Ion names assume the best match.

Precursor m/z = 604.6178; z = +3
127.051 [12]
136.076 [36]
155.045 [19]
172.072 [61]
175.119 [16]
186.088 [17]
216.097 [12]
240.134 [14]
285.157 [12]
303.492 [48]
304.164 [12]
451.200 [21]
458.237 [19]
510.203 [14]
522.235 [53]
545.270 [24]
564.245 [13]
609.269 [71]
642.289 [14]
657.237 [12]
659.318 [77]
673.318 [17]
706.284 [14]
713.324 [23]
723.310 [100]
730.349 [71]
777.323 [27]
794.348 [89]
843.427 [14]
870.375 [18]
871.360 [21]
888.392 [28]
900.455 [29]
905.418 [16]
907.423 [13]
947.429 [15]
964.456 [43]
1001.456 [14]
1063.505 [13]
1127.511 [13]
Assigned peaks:
136.076 immonium Y
155.045 b2-17
172.072 b2
175.119 y1
186.088 int GQ
216.097 int TN
285.157 b3
304.164 y2
451.200 y3
458.237 y4-64
522.235 y4
545.270 y5-64
609.269 y5
706.284 y6-17
723.310 y6
730.349 y7-64
777.323 y7-17
794.348 y7
888.392 b9-17
900.455 y9-64
905.418 b9
907.423 y8
947.429 y9-17
964.456 y9
1001.456 b10-17
1127.511 y10
First choice: GNIGQTNYGLANSAM(ox)ER (confidence 0.99)
Monoisotopic mass: 1810.8268 Da
Precursor mass error: +2.6 ppm
Explained intensity: 73%
Bond coverage: 12 of 16
Protein match: Fatty acid synthase (FASN1, B7Z001)
Protein positions: 2056-2072
Order not shown by the fragments: G1-N2, G4-N7

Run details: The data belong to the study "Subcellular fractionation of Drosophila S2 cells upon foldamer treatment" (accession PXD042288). The sample was sourced from Drosophila melanogaster. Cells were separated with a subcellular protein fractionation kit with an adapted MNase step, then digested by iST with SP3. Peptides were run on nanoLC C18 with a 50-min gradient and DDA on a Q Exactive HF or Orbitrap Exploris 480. Conditions of this sample: material: cultured cells; medium: Schneider's Drosophila medium; time: 48 h. The protease here was trypsin. For these measurements the instrument was Q Exactive HF and fragmentation was done by HCD.